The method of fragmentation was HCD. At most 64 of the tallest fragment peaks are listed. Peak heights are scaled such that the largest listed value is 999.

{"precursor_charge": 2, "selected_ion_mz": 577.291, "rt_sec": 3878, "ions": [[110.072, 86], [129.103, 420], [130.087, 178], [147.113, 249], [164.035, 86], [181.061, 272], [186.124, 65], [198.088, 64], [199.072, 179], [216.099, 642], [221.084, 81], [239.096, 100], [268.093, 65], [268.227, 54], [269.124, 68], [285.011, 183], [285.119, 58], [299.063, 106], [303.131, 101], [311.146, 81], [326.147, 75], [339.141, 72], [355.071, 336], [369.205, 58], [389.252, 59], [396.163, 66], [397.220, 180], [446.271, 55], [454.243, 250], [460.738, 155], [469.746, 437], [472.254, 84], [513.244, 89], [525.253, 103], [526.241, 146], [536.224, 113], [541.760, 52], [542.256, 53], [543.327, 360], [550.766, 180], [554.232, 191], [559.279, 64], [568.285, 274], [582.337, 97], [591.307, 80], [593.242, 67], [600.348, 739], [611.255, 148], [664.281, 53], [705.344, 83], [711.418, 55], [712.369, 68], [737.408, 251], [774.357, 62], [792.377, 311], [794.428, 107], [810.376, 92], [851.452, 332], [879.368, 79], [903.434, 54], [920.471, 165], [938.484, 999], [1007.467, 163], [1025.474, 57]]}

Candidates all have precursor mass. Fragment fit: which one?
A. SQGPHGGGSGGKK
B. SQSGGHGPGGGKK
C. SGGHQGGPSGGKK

Option B. Matched b and y ion counts: 8 for A, 17 for B and 5 for C.

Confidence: secure
Assigned peaks:
| m/z | ion |
|---|---|
| 147.11 | y(1) |
| 389.25 | y(4) |
| 446.27 | y(5) |
| 543.33 | y(6) |
| 600.35 | y(7) |
| 737.41 | y(8) |
| 369.21 | y(8)++ |
| 794.43 | y(9) |
| 851.45 | y(10) |
| 938.48 | y(11) |
| 469.75 | y(11)++ |
| 216.10 | b(2) |
| 303.13 | b(3) |
| 554.23 | b(6) |
| 611.26 | b(7) |
| 879.37 | b(11) |
| 1007.47 | b(12) |
| 129.10 | y(1)-H2O |
| 130.09 | y(1)-NH3 |
| 920.47 | y(11)-H2O |
| 460.74 | y(11)-H2O++ |
| 198.09 | b(2)-H2O |
| 199.07 | b(2)-NH3 |
| 285.12 | b(3)-H2O |
| 536.22 | b(6)-H2O |
| 593.24 | b(7)-H2O |
| 526.24 | a(6) |
| 568.29 | precursor-H2O++ |
| 186.12 | internal-GK |
| 269.12 | internal-GPGG |
| 339.14 | internal-SGGH |
| 397.22 | internal-PGGGK |
| 110.07 | imm H |